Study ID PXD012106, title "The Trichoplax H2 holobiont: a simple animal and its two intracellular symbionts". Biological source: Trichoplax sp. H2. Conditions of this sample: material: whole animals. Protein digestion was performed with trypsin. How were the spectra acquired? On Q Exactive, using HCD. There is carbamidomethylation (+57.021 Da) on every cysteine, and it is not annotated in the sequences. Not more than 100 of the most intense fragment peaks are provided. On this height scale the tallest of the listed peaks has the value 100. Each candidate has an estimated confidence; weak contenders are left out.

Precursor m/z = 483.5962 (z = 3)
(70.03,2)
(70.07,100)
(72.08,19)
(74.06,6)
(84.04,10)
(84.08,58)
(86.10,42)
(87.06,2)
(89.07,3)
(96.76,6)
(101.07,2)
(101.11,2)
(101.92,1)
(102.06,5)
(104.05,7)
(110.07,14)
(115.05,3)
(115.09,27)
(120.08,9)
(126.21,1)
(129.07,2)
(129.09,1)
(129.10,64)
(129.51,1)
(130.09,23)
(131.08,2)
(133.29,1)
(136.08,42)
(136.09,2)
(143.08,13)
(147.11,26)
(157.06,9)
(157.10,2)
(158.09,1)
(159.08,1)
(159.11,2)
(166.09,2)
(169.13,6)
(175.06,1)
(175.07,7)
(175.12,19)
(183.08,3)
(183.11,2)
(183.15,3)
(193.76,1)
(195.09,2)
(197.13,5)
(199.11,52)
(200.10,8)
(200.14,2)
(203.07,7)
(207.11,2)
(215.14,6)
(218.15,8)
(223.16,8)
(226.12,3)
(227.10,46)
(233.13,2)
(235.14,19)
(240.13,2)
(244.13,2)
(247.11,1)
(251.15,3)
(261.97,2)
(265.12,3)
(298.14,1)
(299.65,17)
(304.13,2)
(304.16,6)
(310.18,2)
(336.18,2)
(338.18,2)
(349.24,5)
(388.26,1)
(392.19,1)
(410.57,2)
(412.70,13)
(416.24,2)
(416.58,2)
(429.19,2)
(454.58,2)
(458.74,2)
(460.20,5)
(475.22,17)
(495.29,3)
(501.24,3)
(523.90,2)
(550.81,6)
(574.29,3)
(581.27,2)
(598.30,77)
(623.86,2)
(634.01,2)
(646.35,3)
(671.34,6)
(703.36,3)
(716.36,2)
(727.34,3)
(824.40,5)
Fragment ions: y1 +K at 147.11, y1++ at 74.06, y2 +A at 218.15, y6++ at 349.24, y8++ +YE at 495.29, y10++ +KE at 623.86, y10+++ at 416.24, y11+++ +D at 454.58, b2 +SD at 203.07, b3++ +K at 166.09, b4 +E at 460.20, y1-H2O at 129.10, y1-NH3 at 130.09, y2-H2O at 200.14, y9-H2O++ at 550.81, a2 at 175.07, imm. P at 70.07, imm. E-H2O at 84.04, imm. K-NH3 at 84.08, imm. L/I at 86.10, imm. K at 101.11, imm. E at 102.06, imm. Y at 136.08, y10+++ iso1 at 416.58
Plausible peptides:
#1 SDKEYEIRPIAK, 95%
Precursor error: -0.2 ppm
Protein match: Heat shock 70 kDa protein 14 (TRIADDRAFT_61844, B3SC45)
Position in protein: 450-461
Measured neutral mass: 1447.767 Da
Residues whose order the peaks leave open: Y5-E6, I7-I10